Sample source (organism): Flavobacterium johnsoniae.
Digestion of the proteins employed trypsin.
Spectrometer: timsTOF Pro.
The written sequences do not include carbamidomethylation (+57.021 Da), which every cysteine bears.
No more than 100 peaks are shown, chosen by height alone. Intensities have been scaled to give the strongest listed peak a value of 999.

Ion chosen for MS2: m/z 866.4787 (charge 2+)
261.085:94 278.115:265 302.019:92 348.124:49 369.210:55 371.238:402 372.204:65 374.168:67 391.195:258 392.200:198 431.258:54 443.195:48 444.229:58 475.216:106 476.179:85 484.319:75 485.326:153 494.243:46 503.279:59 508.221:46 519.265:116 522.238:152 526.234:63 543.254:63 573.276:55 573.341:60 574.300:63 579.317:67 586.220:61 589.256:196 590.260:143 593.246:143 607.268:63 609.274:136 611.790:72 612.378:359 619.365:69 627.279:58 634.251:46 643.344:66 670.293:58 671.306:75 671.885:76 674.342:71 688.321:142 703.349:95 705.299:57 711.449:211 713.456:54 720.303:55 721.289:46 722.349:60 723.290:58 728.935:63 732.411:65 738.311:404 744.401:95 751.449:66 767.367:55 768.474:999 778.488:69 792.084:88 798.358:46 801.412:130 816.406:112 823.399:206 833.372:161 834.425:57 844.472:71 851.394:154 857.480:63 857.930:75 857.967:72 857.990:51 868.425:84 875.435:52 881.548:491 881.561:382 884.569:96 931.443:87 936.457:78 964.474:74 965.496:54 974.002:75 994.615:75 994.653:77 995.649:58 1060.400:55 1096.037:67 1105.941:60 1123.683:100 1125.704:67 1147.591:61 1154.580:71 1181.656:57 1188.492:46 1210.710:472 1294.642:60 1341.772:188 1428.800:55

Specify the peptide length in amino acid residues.
Residue count: 15.

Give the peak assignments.
ion	m/z
b2-NH3	261.085
b2	278.115
int(MSE)	348.124
y3	371.238
b3-NH3	374.168
b3	391.195
y4	484.319
a4	494.243
b4	522.238
b5	609.274
y5	612.378
y6	711.449
b6-H2O	720.303
b6-NH3	721.289
b6	738.311
y7-NH3	751.449
y7	768.474
a7	823.399
b7-H2O	833.372
b7	851.394
p-H2O++	857.480
p-NH3++	857.967
y8	881.561
b8	964.474
y9	994.653
y9 isotope	995.649
y10	1123.683
y11	1210.710
y12	1341.772

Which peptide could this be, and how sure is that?
YNIMSEILGVQIPVR, probability 0.99

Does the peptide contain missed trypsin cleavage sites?
None were missed.

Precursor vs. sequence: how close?
From the calculated m/z, 866.4767, an error of +2.3 ppm follows.